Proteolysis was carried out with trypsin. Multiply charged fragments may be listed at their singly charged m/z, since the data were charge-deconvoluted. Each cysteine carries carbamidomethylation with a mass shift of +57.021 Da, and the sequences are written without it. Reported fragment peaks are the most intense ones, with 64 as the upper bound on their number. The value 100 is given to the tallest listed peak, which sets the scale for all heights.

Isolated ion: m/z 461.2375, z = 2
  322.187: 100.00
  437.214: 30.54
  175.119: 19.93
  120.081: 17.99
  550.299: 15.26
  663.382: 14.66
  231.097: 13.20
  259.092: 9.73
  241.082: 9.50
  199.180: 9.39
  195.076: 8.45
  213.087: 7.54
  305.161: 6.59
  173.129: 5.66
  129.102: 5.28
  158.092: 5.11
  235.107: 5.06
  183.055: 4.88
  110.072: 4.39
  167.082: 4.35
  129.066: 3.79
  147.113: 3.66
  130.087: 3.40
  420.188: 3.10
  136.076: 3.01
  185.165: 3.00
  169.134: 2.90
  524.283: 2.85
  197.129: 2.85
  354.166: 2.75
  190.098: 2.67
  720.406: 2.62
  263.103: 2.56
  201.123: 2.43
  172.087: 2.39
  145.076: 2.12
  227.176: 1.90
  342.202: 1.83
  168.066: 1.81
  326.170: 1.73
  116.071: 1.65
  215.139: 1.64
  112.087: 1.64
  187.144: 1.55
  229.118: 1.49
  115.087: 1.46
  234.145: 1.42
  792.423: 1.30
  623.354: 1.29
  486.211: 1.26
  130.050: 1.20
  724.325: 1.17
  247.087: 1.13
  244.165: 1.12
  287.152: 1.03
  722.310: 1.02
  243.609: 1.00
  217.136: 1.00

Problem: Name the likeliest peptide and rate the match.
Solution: EELIDFR, 99%

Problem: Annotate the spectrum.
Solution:
y(1)	175.119
y(2)	322.187
y(3)	437.214
y(4)	550.299
y(5)	663.382
y(6)	792.423
b(2)	259.092
y(1)-NH3	158.092
y(2)-NH3	305.161
y(3)-NH3	420.188
b(2)-H2O	241.082
b(3)-H2O	354.166
a(2)	231.097
int. LI-CO	199.180
int. ID-CO	201.123
int. LI	227.176
int. ID	229.118
int. DF-CO	235.107
int. DF	263.103
int. LID	342.202
immonium R-NH3	112.087
immonium F	120.081

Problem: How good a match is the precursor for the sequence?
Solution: From the calculated m/z, 461.2374, an error of +0.1 ppm follows.